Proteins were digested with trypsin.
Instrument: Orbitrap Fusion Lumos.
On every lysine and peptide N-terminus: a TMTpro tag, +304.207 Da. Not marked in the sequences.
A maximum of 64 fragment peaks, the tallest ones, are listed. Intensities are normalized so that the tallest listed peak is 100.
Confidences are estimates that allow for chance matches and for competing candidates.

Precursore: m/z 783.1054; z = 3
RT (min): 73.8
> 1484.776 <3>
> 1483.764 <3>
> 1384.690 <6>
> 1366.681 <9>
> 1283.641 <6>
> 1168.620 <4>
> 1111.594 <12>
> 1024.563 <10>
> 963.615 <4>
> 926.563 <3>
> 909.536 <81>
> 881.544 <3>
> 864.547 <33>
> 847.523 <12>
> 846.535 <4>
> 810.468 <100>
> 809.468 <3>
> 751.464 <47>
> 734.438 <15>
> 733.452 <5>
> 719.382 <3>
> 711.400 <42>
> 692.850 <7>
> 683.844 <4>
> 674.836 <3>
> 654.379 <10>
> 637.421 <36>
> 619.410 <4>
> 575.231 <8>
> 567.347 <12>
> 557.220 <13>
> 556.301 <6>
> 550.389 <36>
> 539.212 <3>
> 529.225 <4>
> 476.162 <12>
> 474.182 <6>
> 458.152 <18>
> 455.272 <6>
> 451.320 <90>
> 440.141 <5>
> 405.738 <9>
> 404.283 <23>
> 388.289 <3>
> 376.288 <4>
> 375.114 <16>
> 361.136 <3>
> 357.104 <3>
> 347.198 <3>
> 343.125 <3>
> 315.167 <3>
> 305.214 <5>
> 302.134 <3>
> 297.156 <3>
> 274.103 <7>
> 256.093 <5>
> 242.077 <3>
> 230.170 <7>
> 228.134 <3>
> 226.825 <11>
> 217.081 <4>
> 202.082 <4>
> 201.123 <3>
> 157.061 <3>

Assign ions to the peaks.
201.123 (TV internal) | 202.082 (NS internal) | 217.081 (DT internal) | 228.134 (LN internal) | 256.093 (GDT-H2O internal) | 274.103 (GDT internal) | 297.156 (LNS-H2O internal) | 302.134 (VN[Deamidated]S internal) | 305.214 (tag ion) | 315.167 (LNS internal) | 361.136 (SGDT internal) | 375.114 (N[Deamidated]SGD internal) | 376.288 (a1) | 404.283 (b1) | 451.320 (y1) | 550.389 (y2) | 567.347 (b2) | 619.410 (y3-H2O) | 637.421 (y3) | 654.379 (b3) | 711.400 (b4) | 733.452 (y4-H2O) | 734.438 (y4-NH3) | 751.464 (y4) | 810.468 (b5) | 846.535 (y5-H2O) | 847.523 (y5-NH3) | 864.547 (y5) | 881.544 (a6) | 909.536 (b6) | 963.615 (y6) | 1024.563 (b7) | 1111.594 (b8) | 1168.620 (b9) | 1283.641 (b10) | 1366.681 (b11-H2O) | 1384.690 (b11) | 1483.764 (b12) | 1484.776 (b12 M+1)

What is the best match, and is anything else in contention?
VYSGVVN[Deamidated]SGDTVLNSVK, probability 0.99

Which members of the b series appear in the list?
b1, b2, b3, b4, b5, b6, b7, b8, b9, b10, b11 and b12.

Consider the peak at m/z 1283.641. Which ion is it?
Assignment for m/z 1283.641: b10, i.e. the first 10 residues (VYSGVVNSGD), charge 1+.

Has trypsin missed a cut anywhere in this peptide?
None present.